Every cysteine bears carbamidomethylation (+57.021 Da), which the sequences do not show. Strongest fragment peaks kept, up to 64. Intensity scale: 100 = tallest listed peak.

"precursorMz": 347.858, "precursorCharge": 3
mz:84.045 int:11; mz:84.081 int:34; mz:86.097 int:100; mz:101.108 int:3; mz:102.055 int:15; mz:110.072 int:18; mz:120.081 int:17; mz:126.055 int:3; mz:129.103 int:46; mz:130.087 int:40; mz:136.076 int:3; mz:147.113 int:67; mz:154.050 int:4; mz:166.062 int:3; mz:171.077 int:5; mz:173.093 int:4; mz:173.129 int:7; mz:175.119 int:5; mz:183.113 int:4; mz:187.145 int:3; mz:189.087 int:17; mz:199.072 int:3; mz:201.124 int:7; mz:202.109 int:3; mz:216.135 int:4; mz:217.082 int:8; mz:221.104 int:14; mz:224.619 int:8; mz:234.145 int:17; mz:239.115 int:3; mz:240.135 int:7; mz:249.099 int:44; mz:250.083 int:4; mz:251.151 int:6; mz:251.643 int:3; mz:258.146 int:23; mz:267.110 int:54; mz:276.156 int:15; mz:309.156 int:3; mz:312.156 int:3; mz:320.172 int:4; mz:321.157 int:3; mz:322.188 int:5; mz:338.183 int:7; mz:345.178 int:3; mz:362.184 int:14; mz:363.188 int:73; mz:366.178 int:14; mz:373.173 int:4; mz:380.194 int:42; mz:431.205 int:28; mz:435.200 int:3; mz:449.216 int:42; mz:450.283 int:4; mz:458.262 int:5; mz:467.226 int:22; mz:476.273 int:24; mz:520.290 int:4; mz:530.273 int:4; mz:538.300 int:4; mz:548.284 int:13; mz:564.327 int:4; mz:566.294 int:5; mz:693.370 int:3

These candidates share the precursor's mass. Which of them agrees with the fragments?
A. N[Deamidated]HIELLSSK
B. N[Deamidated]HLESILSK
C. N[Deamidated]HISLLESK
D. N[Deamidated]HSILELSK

N[Deamidated]HISLLESK, listed as C. Matched b and y fragment ions: 3 for A, 3 for B, 6 for C and 4 for D.

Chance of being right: 0.99
Explained peaks: {"84.045": "imm(E-H2O)", "84.081": "imm(K-NH3)", "86.097": "imm(L/I)", "101.108": "imm(K)", "102.055": "imm(E)", "110.072": "imm(H)", "129.103": "y1-H2O", "130.087": "y1-NH3", "147.113": "y1", "173.093": "y3-H2O++", "173.129": "int. IS-CO", "183.113": "int. IS-H2O", "189.087": "int. ES-CO", "199.072": "int. ES-H2O", "201.124": "int. IS", "216.135": "y2-H2O", "217.082": "int. ES", "234.145": "y2", "251.151": "int. HI", "338.183": "a3", "345.178": "y3-H2O", "363.188": "y3", "366.178": "b3", "435.200": "b4-H2O", "458.262": "y4-H2O", "476.273": "y4", "538.300": "a5", "548.284": "b5-H2O", "566.294": "b5"}